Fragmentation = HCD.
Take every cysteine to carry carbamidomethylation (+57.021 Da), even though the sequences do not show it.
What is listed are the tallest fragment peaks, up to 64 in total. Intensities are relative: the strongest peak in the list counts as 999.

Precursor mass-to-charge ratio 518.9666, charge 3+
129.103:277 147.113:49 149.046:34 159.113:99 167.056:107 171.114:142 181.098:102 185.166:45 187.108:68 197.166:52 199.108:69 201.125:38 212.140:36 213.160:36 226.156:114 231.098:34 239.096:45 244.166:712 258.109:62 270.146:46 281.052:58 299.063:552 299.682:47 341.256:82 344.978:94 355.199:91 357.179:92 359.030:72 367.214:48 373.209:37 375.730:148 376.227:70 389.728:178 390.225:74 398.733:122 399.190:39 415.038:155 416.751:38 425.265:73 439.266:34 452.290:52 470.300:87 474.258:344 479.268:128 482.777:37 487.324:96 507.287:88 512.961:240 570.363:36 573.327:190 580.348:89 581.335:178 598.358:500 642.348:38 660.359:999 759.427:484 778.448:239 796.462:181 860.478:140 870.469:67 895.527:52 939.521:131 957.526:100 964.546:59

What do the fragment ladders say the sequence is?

From precursor m/z 518.9666 and charge 3+, the neutral mass comes to 1553.878 Da.

The y ladder begins at 19.018 (water plus a proton) and is read from the C-terminus:
y1 147.113: +128.095 = K
y2 244.166: +97.053 = P
y3 373.209: +129.043 = E
y4 474.258: +101.049 = T
y5 573.327: +99.069 = V
y6 660.359: +87.032 = S
y7 759.427: +99.068 = V
y8 860.478: +101.051 = T
y9 957.526: +97.048 = P
What remains between the final y ion and the whole peptide (MH+)? 597.36 = an unassigned stretch

b ladder, starting at 1.007 for a proton, read from the N-terminus:
b 341.256: +340.249 = an unassigned stretch
b 470.300: +129.044 = E
b 598.358: +128.058 = Q
b 796.462: +198.104 = a gap that fits P + T (order open)
b 895.527: +99.065 = V

These singly charged ions give only part of the sequence: {340.249}EQPTVSVTEPK.

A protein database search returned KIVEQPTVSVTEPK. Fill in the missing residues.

340.249 = KIV (calculated 340.247)
Its calculated mass is 1553.866 Da, and the precursor gives 1553.878.

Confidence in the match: high, 99%
Peak identities: 129.103 is y1-18, 147.113 is y1, 171.114 is internal PT-28, 181.098 is internal PT-18, 185.166 is internal IV-28, 187.108 is y3^2+, 199.108 is internal PT, 201.125 is internal TV, 213.160 is internal IV, 226.156 is y2-18, 231.098 is internal TE, 244.166 is y2, 258.109 is internal EQ, 299.682 is b5^2+, 341.256 is b3, 355.199 is y3-18, 357.179 is internal VEQ, 373.209 is y3, 389.728 is b7-18^2+, 398.733 is b7^2+, 439.266 is b8-18^2+, 452.290 is b4-18, 470.300 is b4, 474.258 is y4, 479.268 is y9^2+, 482.777 is b9-18^2+, 512.961 is prec-18^3+, 570.363 is a5, 573.327 is y5, 580.348 is b5-18, 581.335 is b5-17, 598.358 is b5, 642.348 is y6-18, 660.359 is y6, 759.427 is y7, 778.448 is b7-18, 796.462 is b7, 860.478 is y8, 895.527 is b8, 939.521 is y9-18, 957.526 is y9, 964.546 is b9-18